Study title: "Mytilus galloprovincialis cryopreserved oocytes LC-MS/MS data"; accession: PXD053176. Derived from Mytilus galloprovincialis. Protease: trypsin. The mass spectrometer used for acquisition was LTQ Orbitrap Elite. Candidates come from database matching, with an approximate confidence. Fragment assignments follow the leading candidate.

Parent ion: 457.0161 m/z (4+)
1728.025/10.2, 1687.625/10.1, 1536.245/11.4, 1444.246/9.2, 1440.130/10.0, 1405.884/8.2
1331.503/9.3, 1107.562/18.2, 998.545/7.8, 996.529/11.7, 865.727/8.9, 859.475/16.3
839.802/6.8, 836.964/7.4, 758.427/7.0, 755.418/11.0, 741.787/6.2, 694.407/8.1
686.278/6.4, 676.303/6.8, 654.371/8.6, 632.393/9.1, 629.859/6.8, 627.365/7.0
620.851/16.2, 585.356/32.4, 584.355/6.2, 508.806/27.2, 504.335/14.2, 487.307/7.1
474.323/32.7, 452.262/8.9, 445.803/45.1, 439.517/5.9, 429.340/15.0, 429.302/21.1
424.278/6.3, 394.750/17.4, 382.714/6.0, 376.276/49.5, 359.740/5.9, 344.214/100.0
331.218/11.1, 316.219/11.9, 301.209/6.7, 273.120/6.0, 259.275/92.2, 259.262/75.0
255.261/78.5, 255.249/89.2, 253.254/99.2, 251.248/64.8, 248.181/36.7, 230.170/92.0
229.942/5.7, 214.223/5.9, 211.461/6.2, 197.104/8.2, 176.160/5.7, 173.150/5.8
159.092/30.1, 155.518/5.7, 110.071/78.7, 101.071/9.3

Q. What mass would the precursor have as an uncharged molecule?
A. First m/z − 1.00728, then × 4: 1824.035 Da.

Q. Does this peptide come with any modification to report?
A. Yes. Modification list: a TMT 6/10/11-plex tag on the N-terminus and a TMT 6/10/11-plex tag on K11.

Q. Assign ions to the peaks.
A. y1+ +K(+229.16) at 376.276, y2+ +Q at 504.335, y3+ +Q at 632.393, y4++ +R at 394.750, y5++ +D at 452.262, y6++ +L at 508.806, y8++ +SH at 620.851, b1+ +(+229.16)-N at 344.214, b3+ +LQ at 585.356, y2-NH3+ at 487.307, b4-H2O+ at 654.371, a1+ at 316.219, a2+ at 429.302, imm. Q at 101.071, imm. H at 110.071, cleaved tag at 230.170

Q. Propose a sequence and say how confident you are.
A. (+229.16)-NLQSHLDRQQK(+229.16)
Probability correct: 99%

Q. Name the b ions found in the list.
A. b1 and b3.

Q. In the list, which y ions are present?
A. y1, y2, y3, y4, y5, y6 and y8.